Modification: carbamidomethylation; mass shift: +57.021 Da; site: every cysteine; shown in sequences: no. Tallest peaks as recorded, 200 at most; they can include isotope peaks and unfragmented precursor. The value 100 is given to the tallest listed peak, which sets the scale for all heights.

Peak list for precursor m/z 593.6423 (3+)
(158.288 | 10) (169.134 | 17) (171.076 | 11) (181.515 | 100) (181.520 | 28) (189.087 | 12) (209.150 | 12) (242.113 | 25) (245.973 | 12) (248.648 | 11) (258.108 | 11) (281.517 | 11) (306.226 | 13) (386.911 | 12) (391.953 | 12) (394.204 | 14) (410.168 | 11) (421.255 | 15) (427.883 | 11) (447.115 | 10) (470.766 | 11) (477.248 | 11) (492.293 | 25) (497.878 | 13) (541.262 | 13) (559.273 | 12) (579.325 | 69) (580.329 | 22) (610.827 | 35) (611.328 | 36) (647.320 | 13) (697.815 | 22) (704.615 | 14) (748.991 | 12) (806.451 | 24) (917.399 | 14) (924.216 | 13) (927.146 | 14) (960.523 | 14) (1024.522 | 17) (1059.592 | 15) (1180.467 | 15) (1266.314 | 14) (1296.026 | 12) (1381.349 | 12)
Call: STAADLPVAM(ox)NLSAFVR - very high
Modifications: oxidation on M10; Elemental formula: C77H127N21O25S; Backbone bonds with an ion: 8 of 16; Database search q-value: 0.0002; From protein: PF6 protein (CHLRE_10g434400v5, Q9ATK5); Location: 821-837; Neutral mass: 1777.905 Da; Order not fixed by the main ion series: S1-T2, A3-L6, P7-V8, N11-L12, F15-R17
Explained peaks:
171.076  b_2-H2O
189.087  b_2
242.113  b_3-H2O
258.108  AAD internal
421.255  y_3
477.248  y_8^2
492.293  y_4
541.262  b_6-H2O
559.273  b_6
579.325  y_5
580.329  y_5 isotope
610.827  y_11^2
611.328  y_11^2 isotope
806.451  y_7
960.523  y_9-CH4SO
1024.522  y_9
1059.592  y_10-CH4SO

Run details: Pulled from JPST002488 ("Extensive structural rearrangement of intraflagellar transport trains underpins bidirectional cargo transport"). Sample origin: Chlamydomonas reinhardtii. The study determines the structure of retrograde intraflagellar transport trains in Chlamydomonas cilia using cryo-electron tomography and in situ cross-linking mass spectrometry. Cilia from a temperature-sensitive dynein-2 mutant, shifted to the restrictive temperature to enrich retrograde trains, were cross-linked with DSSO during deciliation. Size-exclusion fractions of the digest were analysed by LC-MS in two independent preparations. Conditions of this sample: strain: CC-4422 (dhc1b-3, mt+); genotype: dhc1b-3 temperature-sensitive dynein-2 heavy chain mutant; material: cilia; treatment: 34 °C for 10 hours, in situ DSSO cross-linking; medium: Tris-acetate-phosphate (TAP); extract: DSSO cross-linked peptides, size exclusion chromatography fraction; fraction: SEC C4. Digestion: trypsin. Spectra were acquired on Orbitrap Eclipse.